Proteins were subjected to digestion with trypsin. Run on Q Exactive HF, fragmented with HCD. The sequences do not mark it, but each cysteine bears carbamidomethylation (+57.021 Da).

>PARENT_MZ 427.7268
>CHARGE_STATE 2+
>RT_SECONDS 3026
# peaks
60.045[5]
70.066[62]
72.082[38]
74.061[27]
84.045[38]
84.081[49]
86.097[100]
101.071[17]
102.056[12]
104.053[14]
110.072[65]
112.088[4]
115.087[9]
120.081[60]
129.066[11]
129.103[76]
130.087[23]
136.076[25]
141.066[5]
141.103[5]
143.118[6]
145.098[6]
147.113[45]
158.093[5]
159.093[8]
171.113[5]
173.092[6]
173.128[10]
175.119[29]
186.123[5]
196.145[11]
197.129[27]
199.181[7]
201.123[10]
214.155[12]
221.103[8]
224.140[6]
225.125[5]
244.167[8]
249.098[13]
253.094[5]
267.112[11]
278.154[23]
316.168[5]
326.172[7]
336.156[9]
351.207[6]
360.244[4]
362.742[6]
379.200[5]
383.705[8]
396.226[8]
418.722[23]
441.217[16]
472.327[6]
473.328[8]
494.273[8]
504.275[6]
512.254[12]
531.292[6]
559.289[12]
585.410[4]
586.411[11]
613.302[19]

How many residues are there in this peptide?
A total of 7 residues.

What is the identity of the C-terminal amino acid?
Lysine (K).

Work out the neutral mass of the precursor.
First m/z − 1.00728, then × 2: 853.439 Da.

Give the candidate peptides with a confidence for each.
QLTAYMK
Assignment confidence: confident, 99%

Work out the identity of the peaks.
74.061 Imm-T, 84.045 Imm-Q-NH3, 84.081 Imm-K-NH3, 86.097 Imm-L/I, 101.071 a1+, 104.053 Imm-M, 129.103 y1-H2O+, 130.087 y1-NH3+, 136.076 Imm-Y, 147.113 y1+, 214.155 a2+, 224.140 b2-H2O+, 225.125 b2-NH3+, 278.154 y2+, 326.172 b3-NH3+, 336.156 internal TAY, 396.226 b4-H2O+, 418.722 prec-H2O++, 441.217 y3+, 512.254 y4+, 559.289 b5-H2O+, 613.302 y5+

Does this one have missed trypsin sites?
There are none.

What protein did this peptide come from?
Cytoplasmic dynein 1 heavy chain 1 (DYNC1H1, Q14204), residues 657 to 663.

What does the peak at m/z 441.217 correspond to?
The identity of the m/z 441.217 peak is y3+: the last 3 residues (YMK), charge 1+.

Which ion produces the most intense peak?
At m/z 86.097 the ion is Imm-L/I, which denotes the immonium ion of leucine or isoleucine.